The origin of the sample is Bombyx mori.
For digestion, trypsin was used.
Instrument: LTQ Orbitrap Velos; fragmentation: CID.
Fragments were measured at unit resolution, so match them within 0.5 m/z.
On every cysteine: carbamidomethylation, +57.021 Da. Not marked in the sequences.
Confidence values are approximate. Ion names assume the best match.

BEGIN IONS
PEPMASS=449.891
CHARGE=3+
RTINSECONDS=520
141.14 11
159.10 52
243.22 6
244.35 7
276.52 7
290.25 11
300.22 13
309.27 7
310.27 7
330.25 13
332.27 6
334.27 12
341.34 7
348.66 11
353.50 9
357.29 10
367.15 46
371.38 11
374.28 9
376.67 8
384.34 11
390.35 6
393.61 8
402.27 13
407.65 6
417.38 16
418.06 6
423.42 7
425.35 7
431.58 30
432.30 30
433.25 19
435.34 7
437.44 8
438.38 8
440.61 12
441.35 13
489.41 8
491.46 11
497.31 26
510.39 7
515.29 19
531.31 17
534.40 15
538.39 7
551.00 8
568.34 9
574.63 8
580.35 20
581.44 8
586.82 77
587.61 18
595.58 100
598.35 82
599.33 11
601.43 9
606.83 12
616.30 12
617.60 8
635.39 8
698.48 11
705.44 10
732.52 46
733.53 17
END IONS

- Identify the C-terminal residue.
  K = lysine.

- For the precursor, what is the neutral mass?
  1346.651 Da, where the mass equals 3 times (m/z − 1.00728).

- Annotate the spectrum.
  y3 371.38, y4 534.40, y5 635.39, y6 732.52, y6^2 367.15, y7^2 417.38, y9^2 531.31, y10^2 595.58, b2 159.10, b4 402.27, b5 515.29, b6 616.30, b7^2 357.29, b9^2 489.41, b11^2 601.43, b2-H2O 141.14, b5-H2O 497.31, b6-H2O 598.35, b6-H2O isotope 599.33, y6 isotope 733.53

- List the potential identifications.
  GTQDLTPTYHSK, probability 0.99

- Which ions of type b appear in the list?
  b2, b4, b5, b6, b7, b9 and b11.